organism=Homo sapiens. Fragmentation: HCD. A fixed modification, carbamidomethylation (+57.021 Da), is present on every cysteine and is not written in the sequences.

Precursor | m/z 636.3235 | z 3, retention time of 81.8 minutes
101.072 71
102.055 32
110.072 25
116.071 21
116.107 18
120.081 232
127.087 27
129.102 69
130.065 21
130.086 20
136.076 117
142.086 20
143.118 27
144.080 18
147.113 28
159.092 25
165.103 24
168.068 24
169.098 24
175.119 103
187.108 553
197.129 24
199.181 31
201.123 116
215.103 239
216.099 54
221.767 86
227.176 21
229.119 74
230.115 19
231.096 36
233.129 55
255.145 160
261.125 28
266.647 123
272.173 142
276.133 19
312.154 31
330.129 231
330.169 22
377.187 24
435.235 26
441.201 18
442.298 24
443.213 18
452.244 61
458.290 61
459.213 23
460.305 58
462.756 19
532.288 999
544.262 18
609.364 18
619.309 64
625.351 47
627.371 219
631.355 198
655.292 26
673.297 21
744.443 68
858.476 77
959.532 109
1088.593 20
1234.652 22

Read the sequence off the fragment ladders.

The neutral mass is 1905.949 Da for the 3+ precursor at m/z 636.3235.

Beginning at water plus a proton (19.018), read the y ions from the C-terminus:
y1 175.119: +156.101 = R
y2 272.173: +97.054 = P
y3 435.235: +163.062 = Y
y4 532.288: +97.053 = P
y5 631.355: +99.067 = V
y6 744.443: +113.088 = L/I
y7 858.476: +114.033 = N
y8 959.532: +101.056 = T
y10 1234.652: +275.120 = possibly F + Q, or K + M(+15.99)
Interval from the last y ion to the full peptide (MH+): 672.30 = an unread stretch

b fragments, read from the N-terminus, starting with one proton (1.007):
b2 215.103: +214.096 = possibly D + V
b3 330.129: +115.026 = D
b4 443.213: +113.084 = L/I
b5 544.262: +101.049 = T
b6 673.297: +129.035 = E

Result: <gap 214.096>DLTE<gap 275.120>TNLVPYPR, incomplete where a mass is shown. L is written for L/I.

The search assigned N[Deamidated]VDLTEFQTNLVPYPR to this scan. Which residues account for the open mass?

The gap of 214.096 is N[Deamidated]V, calculated 214.095.
The gap of 275.120 is FQ, calculated 275.127.
Its calculated mass is 1905.947 Da, and the precursor gives 1905.949.

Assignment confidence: 99%
Peak identities:
- y_1, 175.119
- y_2, 272.173
- y_3, 435.235
- y_4, 532.288
- y_4^2+, 266.647
- y_5, 631.355
- y_6, 744.443
- y_7, 858.476
- y_8, 959.532
- y_10, 1234.652
- b_2, 215.103
- b_3, 330.129
- b_4, 443.213
- b_5, 544.262
- b_6, 673.297
- y_2-NH3, 255.145
- b_6-H2O, 655.292
- a_2, 187.108
- internal VP, 197.129
- internal DL-CO, 201.123
- internal TN, 216.099
- internal DL, 229.119
- internal QT, 230.115
- internal TE, 231.096
- internal PY-CO, 233.129
- internal PY, 261.125
- internal FQ, 276.133
- imm Q, 101.072
- imm E, 102.055
- imm F, 120.081
- imm Y, 136.076